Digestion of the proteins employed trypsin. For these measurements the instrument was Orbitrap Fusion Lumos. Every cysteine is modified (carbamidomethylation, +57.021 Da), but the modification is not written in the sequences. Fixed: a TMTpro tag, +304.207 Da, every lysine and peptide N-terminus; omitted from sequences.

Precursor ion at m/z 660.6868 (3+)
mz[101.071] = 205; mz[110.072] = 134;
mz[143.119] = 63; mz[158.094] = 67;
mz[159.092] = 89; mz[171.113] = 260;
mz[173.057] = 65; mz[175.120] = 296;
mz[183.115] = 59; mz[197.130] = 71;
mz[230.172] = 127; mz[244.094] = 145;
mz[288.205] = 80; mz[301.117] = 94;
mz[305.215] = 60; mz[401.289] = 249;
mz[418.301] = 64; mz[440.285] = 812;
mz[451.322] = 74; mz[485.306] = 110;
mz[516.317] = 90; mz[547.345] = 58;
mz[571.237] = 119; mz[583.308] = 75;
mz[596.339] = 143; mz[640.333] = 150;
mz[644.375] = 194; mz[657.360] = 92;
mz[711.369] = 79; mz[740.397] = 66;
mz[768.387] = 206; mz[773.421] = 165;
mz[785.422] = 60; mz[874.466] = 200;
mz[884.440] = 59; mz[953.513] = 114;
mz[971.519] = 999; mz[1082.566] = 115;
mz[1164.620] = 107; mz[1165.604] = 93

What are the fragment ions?
175.12	y1
288.21	y2
401.29	y3
516.32	y4
644.38	y5
773.42	y6
874.47	y7
971.52	y8
418.30	b1
158.09	y1-17
953.51	y8-18
173.06	internal GD
244.09	internal QD
301.12	internal GAGD
571.24	internal PTEQD
101.07	imm Q
305.22	cleaved tag

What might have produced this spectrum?
IGAGDYQPTEQDILR (0.99)

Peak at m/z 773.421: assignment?
The peak at m/z 773.421 belongs to y6, i.e. the last 6 residues (EQDILR), charge 1+.

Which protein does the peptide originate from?
Guanine nucleotide-binding protein G(o) subunit alpha (Gnao1, P18872), residues 163 to 177.

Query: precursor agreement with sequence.
Since the calculated m/z is 660.6834, the error works out to +5.1 ppm.